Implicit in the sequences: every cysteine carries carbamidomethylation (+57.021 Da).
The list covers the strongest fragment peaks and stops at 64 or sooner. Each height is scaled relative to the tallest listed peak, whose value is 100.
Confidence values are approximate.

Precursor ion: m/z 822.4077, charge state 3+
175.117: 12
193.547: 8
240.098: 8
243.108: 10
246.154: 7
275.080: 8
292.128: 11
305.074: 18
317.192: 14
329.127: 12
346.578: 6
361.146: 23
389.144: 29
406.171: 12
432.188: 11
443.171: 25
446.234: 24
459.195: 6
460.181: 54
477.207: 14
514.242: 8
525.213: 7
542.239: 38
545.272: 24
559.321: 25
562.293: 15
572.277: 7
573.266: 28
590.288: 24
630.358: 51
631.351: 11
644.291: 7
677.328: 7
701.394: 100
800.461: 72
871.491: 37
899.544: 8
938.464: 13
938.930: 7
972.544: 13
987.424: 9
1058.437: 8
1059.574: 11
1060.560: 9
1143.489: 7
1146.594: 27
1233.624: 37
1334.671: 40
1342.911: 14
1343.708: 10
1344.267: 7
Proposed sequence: ANGYAIPACNVTSSSTAVAALEAAR
Est. probability: 0.99
Alternative assignments: none
Elemental formula: C103H169N31O37S | Monoisotopic mass: 2464.2016 Da | Explained intensity: 78% | Cleavages seen: 18 of 24 | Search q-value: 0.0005 | From protein: Fructose-bisphosphate aldolase (SMACR_08213, A0A8S8ZDL3) | Protein's organism: Sordaria macrospora | Observed mass: 2464.201 Da | Order taken from the database: A1-G3, P7-V11
Fragment ions:
701.394: y7
800.461: y8
460.181: b5-NH3
630.358: y6
1334.671: y14
542.239: internal-PACNV
871.491: y9
1233.624: y13
389.144: b4-NH3
573.266: b6-NH3
1146.594: y12
443.171: internal-PACN
559.321: y5
446.234: y4
590.288: b6
562.293: a6
317.192: y3
477.207: b5
972.544: y10
938.464: y19 2+
175.117: y1
329.127: internal-PAC
406.171: b4
292.128: internal-GYA
1059.574: y11
243.108: b3
275.080: internal-CN
572.277: b6-H2O
246.154: y2
459.195: b5-H2O

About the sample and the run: Source organism: Sordaria macrospora. Experimental condition: genotype: wild type; medium: SWG medium. For digestion, trypsin was used. Which instrument and fragmentation? Q Exactive HF and HCD.